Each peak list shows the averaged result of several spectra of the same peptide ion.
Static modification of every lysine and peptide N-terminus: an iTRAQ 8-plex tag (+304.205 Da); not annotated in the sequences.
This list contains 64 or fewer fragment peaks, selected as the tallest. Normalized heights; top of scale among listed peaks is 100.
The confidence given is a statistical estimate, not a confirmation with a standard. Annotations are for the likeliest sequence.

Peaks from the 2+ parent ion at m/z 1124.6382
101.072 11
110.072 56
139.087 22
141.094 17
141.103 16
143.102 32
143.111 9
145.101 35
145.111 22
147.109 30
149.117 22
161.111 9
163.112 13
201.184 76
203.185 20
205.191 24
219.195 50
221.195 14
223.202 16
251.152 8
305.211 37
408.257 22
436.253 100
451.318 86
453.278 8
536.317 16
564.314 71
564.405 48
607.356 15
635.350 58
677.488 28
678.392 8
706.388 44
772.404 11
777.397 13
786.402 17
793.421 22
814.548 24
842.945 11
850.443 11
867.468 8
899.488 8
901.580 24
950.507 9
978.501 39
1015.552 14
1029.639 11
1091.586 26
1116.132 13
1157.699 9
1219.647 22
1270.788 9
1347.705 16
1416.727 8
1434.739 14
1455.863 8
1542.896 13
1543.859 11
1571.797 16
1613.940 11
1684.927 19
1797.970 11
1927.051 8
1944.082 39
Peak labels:
451.318	y_1 +K
564.405	y_2 +L
677.488	y_3 +L
814.548	y_4 +H
901.580	y_5 +S
1029.639	y_6 +Q
1157.699	y_7 +Q
1270.788	y_8 +L
1455.863	y_10 +GQ
1542.896	y_11 +S
1613.940	y_12 +A
436.253	b_1 +M
564.314	b_2 +Q
635.350	b_3 +A
706.388	b_4 +A
793.421	b_5 +S
850.443	b_6 +G
978.501	b_7 +Q
1091.586	b_8 +L
1219.647	b_9 +Q
1347.705	b_10 +Q
1434.739	b_11 +S
1571.797	b_12 +H
786.402	b_12(2+)
842.945	b_13(2+) +L
1797.970	b_14 +L
899.488	b_14(2+)
1416.727	b_11-18
777.397	b_12-18(2+)
408.257	a_1
536.317	a_2
607.356	a_3
678.392	a_4
950.507	a_7
1116.132	precursor-17(2+)
251.152	internal HL
101.072	imm(Q)
110.072	imm(H)
305.211	cleaved tag
Best candidate: MQAASGQLQQSHLLK (firm)
Modifications: only the fixed ones
Matched intensity: 64%
Cleavages seen: 14 of 14
Source protein: Large ribosomal subunit protein uL29 (rpmC, P0A7M6)
Position in protein: 30-44
Species: Escherichia coli
Order taken from the database: none

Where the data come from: Biological source: Escherichia coli. Fragmentation by HCD.